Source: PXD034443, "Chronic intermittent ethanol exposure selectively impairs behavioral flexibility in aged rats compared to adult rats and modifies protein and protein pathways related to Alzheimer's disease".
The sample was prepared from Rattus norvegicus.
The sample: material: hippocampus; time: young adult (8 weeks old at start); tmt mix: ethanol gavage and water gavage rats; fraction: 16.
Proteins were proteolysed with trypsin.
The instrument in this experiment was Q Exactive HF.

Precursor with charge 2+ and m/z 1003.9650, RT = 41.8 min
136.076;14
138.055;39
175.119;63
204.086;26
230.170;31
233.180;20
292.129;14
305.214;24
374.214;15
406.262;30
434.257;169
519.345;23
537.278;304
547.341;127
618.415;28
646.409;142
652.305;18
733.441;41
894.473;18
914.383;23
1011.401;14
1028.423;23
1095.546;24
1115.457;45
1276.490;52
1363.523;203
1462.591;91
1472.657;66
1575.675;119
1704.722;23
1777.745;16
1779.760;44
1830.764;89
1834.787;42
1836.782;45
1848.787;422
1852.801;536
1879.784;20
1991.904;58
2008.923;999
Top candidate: (tmtpro)-ELVSC(cam)SNC(cam)TDYQAR
Confidence in the match: firm
Modifications: a TMTpro tag on the N-terminus, carbamidomethylation on C5 and carbamidomethylation on C8 | Elemental formula: C75[13C]7H132N22[15N]2O30S2 | Theoretical neutral mass: 2005.9158 Da | Precursor mass error: -0.2 ppm | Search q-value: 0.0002 | Protein: Serine--tRNA ligase, cytoplasmic (Sars1, Q6P799) | Measured neutral mass: 2005.915 Da
Assignments:
Imm-Y	136.076
y1	175.119
intact tag	305.214
y3	374.214
a1	406.262
b1	434.257
a2	519.345
y4	537.278
b2	547.341
a3	618.415
b3	646.409
y5	652.305
b4	733.441